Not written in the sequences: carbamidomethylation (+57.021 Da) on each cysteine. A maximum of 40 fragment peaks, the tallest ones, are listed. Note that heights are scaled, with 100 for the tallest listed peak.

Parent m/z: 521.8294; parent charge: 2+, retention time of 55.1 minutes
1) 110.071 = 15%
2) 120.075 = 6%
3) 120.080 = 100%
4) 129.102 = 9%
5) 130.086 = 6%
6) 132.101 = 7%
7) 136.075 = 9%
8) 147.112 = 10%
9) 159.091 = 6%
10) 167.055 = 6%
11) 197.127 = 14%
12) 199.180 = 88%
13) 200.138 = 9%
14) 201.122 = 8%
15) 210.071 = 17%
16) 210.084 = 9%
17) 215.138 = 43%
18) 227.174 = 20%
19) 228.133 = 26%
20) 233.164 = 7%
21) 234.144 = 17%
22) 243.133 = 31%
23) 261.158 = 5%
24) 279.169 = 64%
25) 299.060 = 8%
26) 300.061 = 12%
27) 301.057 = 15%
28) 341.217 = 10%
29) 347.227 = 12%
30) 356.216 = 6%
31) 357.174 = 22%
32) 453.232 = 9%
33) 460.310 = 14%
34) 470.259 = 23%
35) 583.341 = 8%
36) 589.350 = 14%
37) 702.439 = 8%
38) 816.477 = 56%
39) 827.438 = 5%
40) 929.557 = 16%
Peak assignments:
- y1-H2O, 129.102
- y1-NH3, 130.086
- y1, 147.112
- a2, 199.180
- b2, 227.174
- y2, 234.144
- b3, 341.217
- y3, 347.227
- internal-LEL, 356.216
- internal-NLE, 357.174
- y4, 460.310
- internal-INLE, 470.259
- b5, 583.341
- y5, 589.350
- y6, 702.439
- y7, 816.477
- y8, 929.557
Suggested sequence: IINLELLSK - 0.99
Modified residues: none
Error: +0.8 ppm
Matched intensity: 44%
Backbone bonds with an ion: 8 of 8
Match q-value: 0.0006
From protein: Pre-mRNA-splicing factor SPF27 (LOC116305358, A0A6P8IZ86)
Position in protein: 117-125

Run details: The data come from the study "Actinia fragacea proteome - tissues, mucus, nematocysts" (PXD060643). This sample is of Actinia fragacea origin. Proteolysis: trypsin. The instrument was Q Exactive HF.